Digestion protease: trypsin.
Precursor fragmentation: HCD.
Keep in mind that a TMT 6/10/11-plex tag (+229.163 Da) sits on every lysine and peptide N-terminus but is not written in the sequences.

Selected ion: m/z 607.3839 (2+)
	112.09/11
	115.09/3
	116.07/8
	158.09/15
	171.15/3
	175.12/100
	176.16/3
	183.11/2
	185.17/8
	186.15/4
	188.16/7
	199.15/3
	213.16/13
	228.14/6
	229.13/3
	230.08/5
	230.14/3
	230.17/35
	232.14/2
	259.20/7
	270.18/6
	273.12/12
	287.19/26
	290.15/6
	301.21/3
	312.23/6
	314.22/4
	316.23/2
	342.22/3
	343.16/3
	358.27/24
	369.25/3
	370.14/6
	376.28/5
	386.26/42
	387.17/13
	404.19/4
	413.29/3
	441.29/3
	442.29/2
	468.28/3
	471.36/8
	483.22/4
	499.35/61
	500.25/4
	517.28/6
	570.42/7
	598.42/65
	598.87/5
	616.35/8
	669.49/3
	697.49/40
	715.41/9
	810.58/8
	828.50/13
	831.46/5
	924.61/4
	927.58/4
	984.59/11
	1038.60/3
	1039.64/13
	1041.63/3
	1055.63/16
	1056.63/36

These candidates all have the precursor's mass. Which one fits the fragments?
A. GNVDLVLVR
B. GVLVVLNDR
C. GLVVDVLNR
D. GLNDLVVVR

B. The counts of b and y ions that match are 4 for A, 16 for B, 8 for C and 4 for D.

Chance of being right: 0.99
Peak labels: 175.12 (y1) | 598.42 (b4) | 499.35 (b3) | 386.26 (b2) | 697.49 (b5) | 230.17 (tag ion) | 287.19 (b1) | 358.27 (a2) | 158.09 (y1-NH3) | 387.17 (y3-NH3) | 1039.64 (b8) | 213.16 (int VL) | 828.50 (y7) | 273.12 (y2-NH3) | 112.09 (imm R-NH3) | 715.41 (y6) | 616.35 (y5) | 810.58 (b6) | 471.36 (a3) | 185.17 (int VL-CO) | 570.42 (a4) | 259.20 (a1) | 517.28 (y4) | 290.15 (y2) | 228.14 (int LN) | 312.23 (int VLV) | 598.87 (prec-NH3(2+)) | 230.08 (int ND) | 404.19 (y3) | 927.58 (y8) | 500.25 (y4-NH3) | 924.61 (b7) | 199.15 (int VV) | 343.16 (int LND) | 669.49 (a5) | 171.15 (int VV-CO)